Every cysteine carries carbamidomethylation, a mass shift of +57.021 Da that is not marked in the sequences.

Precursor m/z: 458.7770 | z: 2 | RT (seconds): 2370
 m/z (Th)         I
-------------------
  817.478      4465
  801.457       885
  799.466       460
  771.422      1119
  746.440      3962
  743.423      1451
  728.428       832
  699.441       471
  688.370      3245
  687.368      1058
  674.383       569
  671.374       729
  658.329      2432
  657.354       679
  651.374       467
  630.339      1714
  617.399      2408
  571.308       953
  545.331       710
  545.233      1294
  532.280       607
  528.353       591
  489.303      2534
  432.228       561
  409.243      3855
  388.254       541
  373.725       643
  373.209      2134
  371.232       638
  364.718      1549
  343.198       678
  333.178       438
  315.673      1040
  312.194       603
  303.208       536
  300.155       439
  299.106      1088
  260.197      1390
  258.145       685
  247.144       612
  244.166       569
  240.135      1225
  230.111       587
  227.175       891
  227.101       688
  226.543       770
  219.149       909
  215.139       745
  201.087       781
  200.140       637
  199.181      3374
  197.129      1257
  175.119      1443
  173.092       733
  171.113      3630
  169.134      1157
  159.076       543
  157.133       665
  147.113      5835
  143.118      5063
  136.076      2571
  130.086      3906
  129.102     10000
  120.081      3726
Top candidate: VAEKTQLK (99%)
Modifications: none
Precursor mass error: +0.6 ppm
Backbone bonds with an ion: 7 of 7
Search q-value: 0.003
Protein: Bacterial nucleoid DNA-binding protein (Ferpe_0009, H9U9H9)
Residues: 10-17
Termini: one end was not made by the enzyme
Residues whose order the peaks leave open: none
Peak assignments: y1 = 147.113, y2 = 260.197, y3 = 388.254, y4 = 489.303, y5 = 617.399, y6 = 746.440, y6++ = 373.725, y7 = 817.478, y7++ = 409.243, b2 = 171.113, b3 = 300.155, b6 = 657.354, y1-H2O = 129.102, y1-NH3 = 130.086, y3-NH3 = 371.232, y6-H2O = 728.428, y6-H2O++ = 364.718, y7-H2O = 799.466, a2 = 143.118, int AE-CO = 173.092, int AE = 201.087, int EK-H2O = 240.135, int EK = 258.145, int TQL = 343.198

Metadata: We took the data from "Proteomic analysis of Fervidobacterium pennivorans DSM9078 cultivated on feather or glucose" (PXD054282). The sample under study is from Fervidobacterium pennivorans DSM 9078. Experimental condition: strain: DSM 9078; genome: CP003260. Cleaved with trypsin. Data acquired on Orbitrap Exploris 480.